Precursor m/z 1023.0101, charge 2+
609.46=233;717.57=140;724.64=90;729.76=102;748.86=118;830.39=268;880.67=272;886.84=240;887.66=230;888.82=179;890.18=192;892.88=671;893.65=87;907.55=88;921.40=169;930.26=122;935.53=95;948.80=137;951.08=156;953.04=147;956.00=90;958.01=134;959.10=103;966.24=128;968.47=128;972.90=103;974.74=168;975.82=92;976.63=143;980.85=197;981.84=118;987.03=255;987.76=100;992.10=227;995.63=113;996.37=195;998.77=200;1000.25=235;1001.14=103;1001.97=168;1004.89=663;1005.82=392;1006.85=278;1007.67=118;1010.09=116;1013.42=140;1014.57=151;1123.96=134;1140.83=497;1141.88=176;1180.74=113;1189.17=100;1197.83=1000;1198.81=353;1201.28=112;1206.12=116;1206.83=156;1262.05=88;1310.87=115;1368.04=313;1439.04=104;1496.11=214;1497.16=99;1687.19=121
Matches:
1) EGVTYGAGIGPGVYDIHSPR 99%
Modified residues: none
Chemical formula: C91H137N25O29
Monoisotopic mass: 2044.0014 Da
Bonds covered: 11 of 19
Stretches of unproven order: E1-G2, T4-Y5, P11-Y14, I16-H17, S18-R20
Matched peaks:
609.46=233 (y5);717.57=140 (b8-H2O);724.64=90 (y6);729.76=102 (unassigned);748.86=118 (y15++);830.39=268 (y16++ or b9-H2O);880.67=272 (y17++);886.84=240 (unassigned);887.66=230 (unassigned);888.82=179 (unassigned);890.18=192 (unassigned);892.88=671 (unassigned);893.65=87 (unassigned);907.55=88 (unassigned);921.40=169 (unassigned);930.26=122 (y18++);935.53=95 (unassigned);948.80=137 (unassigned);951.08=156 (unassigned);953.04=147 (unassigned);956.00=90 (unassigned);958.01=134 (unassigned);959.10=103 (unassigned);966.24=128 (unassigned);968.47=128 (unassigned);972.90=103 (unassigned);974.74=168 (unassigned);975.82=92 (unassigned);976.63=143 (unassigned);980.85=197 (unassigned);981.84=118 (unassigned);987.03=255 (unassigned);987.76=100 (unassigned);992.10=227 (unassigned);995.63=113 (unassigned);996.37=195 (unassigned);998.77=200 (unassigned);1000.25=235 (unassigned);1001.14=103 (unassigned);1001.97=168 (unassigned);1004.89=663 (unassigned);1005.82=392 (unassigned);1006.85=278 (unassigned);1007.67=118 (unassigned);1010.09=116 (unassigned);1013.42=140 (unassigned);1014.57=151 (unassigned);1123.96=134 (unassigned);1140.83=497 (y10);1141.88=176 (y10 iso1);1180.74=113 (y11-NH3);1189.17=100 (unassigned);1197.83=1000 (y11);1198.81=353 (y11 iso1);1201.28=112 (unassigned);1206.12=116 (unassigned);1206.83=156 (unassigned);1262.05=88 (unassigned);1310.87=115 (y12);1368.04=313 (y13);1439.04=104 (y14);1496.11=214 (y15);1497.16=99 (y15 iso1);1687.19=121 (b17)

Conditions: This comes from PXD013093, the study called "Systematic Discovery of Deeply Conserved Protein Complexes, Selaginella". The sample is from Selaginella moellendorffii. Experimental condition: run type: fraction series; material: green tissue; extract: native protein extract, size exclusion chromatography; fraction: SEC fraction 26. Digestion protease: trypsin. Acquired on Orbitrap Fusion Lumos. MS2 resolution: low (0.5 m/z tolerance).